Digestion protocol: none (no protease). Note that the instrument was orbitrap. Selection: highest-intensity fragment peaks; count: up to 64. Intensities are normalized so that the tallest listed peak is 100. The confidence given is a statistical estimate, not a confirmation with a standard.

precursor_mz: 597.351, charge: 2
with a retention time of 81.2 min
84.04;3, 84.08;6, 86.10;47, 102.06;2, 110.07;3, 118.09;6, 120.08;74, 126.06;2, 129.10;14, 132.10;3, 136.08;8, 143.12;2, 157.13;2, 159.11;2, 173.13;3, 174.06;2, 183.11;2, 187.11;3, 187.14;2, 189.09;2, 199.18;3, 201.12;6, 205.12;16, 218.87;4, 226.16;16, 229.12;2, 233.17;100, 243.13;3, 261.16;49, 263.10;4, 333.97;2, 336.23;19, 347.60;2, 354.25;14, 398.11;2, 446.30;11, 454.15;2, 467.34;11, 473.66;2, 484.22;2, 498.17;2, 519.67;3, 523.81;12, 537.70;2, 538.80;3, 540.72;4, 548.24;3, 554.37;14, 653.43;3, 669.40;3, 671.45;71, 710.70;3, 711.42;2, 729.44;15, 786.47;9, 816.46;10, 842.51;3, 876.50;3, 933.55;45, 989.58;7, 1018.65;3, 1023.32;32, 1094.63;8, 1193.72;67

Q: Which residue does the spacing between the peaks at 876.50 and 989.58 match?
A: Peak-to-peak difference 113.08; matches leucine or isoleucine (L/I), residue mass 113.08.

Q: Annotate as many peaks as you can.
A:
- 118.09: y1
- 205.12: y2
- 446.30: y4
- 671.45: y6
- 336.23: y6(2+)
- 786.47: y7
- 933.55: y8
- 523.81: y9(2+)
- 261.16: b2
- 876.50: b7
- 989.58: b8
- 187.11: y2-H2O
- 653.43: y6-H2O
- 233.17: a2
- 173.13: internal LS-CO
- 183.11: internal LS-H2O
- 201.12: internal LS
- 226.16: internal PK
- 263.10: internal FD
- 354.25: internal PKK
- 554.37: internal PKKLS
- 84.08: imm. K-NH3
- 86.10: imm. L/I
- 120.08: imm. F

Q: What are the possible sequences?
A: FLFDPKKLSV [firm]

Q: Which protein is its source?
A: Protein diaphanous homolog 1 (DIAPH1, O60610), residues 1122 to 1131.

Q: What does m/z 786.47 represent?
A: The m/z 786.47 peak is y7, meaning the last 7 residues (DPKKLSV), charge 1+.

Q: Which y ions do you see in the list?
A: y1, y2, y4, y6, y7, y8 and y9.